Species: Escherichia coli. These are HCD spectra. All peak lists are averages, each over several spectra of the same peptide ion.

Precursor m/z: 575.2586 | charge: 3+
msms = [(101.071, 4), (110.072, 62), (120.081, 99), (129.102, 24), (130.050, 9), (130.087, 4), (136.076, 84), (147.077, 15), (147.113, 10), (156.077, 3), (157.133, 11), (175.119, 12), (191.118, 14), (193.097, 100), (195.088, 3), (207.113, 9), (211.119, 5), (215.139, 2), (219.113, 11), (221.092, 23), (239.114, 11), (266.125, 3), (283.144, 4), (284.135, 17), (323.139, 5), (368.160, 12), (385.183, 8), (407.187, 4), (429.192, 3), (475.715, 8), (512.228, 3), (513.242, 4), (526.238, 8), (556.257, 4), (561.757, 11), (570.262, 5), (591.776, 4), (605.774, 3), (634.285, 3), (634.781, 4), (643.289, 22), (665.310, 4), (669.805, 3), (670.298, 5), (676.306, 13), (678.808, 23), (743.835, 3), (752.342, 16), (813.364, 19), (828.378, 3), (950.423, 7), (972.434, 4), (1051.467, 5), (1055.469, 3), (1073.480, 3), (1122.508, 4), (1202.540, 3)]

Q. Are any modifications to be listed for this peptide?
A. No modification to report.

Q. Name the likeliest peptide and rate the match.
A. {"GYFAYATHHYQTHQ": "99%"}

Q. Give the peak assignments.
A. 193.097 [y3(2+)]; 120.081 [imm. F]; 136.076 [imm. Y]; 110.072 [imm. H]; 678.808 [y11(2+)]; 221.092 [b2]; 643.289 [y10(2+)]; 813.364 [y6]; 284.135 [y2]; 752.342 [y12(2+)]; 147.077 [y1]; 191.118 [int. FA-CO]; 676.306 [y5]; 368.160 [b3]; 239.114 [int. TH]; 219.113 [int. FA]; 561.757 [y9(2+)]; 130.050 [y1-NH3]; 475.715 [y7(2+)]; 526.238 [y8(2+)]; 385.183 [y3]; 950.423 [y7]; 1051.467 [y8]; 211.119 [int. TH-CO]; 670.298 [b11(2+)]; 101.071 [imm. Q]; 1122.508 [y9]; 513.242 [y4]; 407.187 [y6(2+)]; 556.257 [y13(3+)]; 634.781 [y10-NH3(2+)]; 634.285 [y10-H2O(2+)]; 669.805 [y11-H2O(2+)]; 429.192 [int. HYQ]; 266.125 [y2-H2O]; 743.835 [y12-NH3(2+)]